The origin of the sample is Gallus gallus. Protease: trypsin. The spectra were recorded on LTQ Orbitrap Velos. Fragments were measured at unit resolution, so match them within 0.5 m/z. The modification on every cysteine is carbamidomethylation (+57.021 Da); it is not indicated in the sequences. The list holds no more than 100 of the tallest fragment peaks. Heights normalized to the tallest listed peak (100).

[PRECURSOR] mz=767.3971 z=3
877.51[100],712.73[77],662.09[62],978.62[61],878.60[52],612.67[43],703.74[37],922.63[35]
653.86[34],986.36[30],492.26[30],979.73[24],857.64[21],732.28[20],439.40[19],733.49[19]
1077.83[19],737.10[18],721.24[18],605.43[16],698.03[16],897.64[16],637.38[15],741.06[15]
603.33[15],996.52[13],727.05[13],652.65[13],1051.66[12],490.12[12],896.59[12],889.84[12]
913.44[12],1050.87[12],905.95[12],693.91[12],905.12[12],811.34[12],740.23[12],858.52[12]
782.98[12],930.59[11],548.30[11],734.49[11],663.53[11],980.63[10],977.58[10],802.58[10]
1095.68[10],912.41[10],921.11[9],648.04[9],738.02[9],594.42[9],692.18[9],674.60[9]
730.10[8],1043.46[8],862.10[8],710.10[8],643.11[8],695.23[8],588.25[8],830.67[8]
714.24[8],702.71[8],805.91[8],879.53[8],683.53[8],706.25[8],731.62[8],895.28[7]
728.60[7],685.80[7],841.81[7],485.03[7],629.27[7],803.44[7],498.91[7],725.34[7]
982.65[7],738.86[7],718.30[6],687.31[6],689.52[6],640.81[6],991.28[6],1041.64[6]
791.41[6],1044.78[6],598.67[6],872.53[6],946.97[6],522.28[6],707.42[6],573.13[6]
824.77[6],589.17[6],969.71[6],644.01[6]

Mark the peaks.
* 492.26 = y4
* 605.43 = y5
* 896.59 = y7
* 1043.46 = y8
* 857.64 = y14++
* 986.36 = y16++
* 1050.87 = y17++
* 905.12 = b15++

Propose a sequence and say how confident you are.
VTEQESKPVQMM[Oxidation]YKIGLFR (85%); else VTEQESKPVQM[Oxidation]MYKIGLFR (10%)

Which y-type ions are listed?
y4, y5, y7, y8, y14, y16 and y17.

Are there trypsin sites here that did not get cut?
Missed after K14; count 1.

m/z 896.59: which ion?
m/z: 896.59 | Ion: y7 | Description: the last 7 residues (YKIGLFR), charge 1+